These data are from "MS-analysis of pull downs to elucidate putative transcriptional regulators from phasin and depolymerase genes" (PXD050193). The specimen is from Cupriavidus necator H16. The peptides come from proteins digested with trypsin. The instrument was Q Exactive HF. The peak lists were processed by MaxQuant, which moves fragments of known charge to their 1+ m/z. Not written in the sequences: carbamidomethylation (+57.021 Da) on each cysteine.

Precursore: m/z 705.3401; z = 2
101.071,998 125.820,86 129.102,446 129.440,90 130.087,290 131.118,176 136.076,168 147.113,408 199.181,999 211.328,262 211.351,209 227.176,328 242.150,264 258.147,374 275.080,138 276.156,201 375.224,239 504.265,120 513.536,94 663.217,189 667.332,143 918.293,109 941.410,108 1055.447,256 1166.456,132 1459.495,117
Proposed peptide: LLQNCNYEVEK
Chance of being right: 0.99
Close rivals: none
Mods: only the fixed ones; Precursor mass error: -0.0 ppm; Matched intensity: 79%; Bond coverage: 8 of 10; Protein's organism: Cupriavidus necator; Observed mass: 1408.666 Da
Peak identities: immonium Q at 101.071 | y1-H2O at 129.102 | y1-NH3 at 130.087 | immonium Y at 136.076 | y1 at 147.113 | a2 at 199.181 | b2 at 227.176 | internal LQ at 242.150 | y2-H2O at 258.147 | internal NC at 275.080 | y2 at 276.156 | y3 at 375.224 | y4 at 504.265 | y5 at 667.332 | y7 at 941.410 | y8 at 1055.447